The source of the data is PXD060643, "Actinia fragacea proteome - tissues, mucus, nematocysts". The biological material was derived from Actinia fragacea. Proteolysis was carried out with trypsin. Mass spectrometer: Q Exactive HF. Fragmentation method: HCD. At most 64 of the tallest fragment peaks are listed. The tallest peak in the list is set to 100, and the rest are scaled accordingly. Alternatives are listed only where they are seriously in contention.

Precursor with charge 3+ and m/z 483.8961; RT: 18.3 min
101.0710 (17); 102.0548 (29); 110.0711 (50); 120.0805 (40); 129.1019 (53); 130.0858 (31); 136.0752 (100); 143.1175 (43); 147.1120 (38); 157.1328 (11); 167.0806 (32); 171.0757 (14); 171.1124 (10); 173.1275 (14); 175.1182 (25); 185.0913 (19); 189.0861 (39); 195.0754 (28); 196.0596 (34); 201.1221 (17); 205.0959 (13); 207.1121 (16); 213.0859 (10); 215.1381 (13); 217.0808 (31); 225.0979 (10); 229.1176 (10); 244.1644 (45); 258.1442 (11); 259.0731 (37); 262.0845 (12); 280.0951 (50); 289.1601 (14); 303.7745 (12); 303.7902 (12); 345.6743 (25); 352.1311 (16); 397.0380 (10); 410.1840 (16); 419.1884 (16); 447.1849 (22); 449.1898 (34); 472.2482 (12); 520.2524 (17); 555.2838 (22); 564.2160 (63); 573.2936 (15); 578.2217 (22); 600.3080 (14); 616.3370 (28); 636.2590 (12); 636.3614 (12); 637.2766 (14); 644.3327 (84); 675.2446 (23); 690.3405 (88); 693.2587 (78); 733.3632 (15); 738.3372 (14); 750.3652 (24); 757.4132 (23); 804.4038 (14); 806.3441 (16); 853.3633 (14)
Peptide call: SRVETALEDC[+57.0215]NR
Reliability: 0.99
Alternatives: -
Mods: carbamidomethylation on C10
Theoretical neutral mass: 1448.6678 Da
Error: -0.9 ppm
Matched intensity: 28%
Termini: one end was not made by the enzyme
Stretches of unproven order: S1-E4
What each peak is:
- 644.3327: b(6)
- 693.2587: y(5)
- 564.2160: y(4)
- 449.1898: y(3)
- 102.0548: immonium E
- 616.3370: a(6)
- 175.1182: y(1)
- 675.2446: y(5)-H2O
- 757.4132: b(7)
- 555.2838: b(5)-H2O
- 806.3441: y(6)
- 573.2936: b(5)
- 289.1601: y(2)
- 472.2482: b(4)
- 225.0979: y(3)^2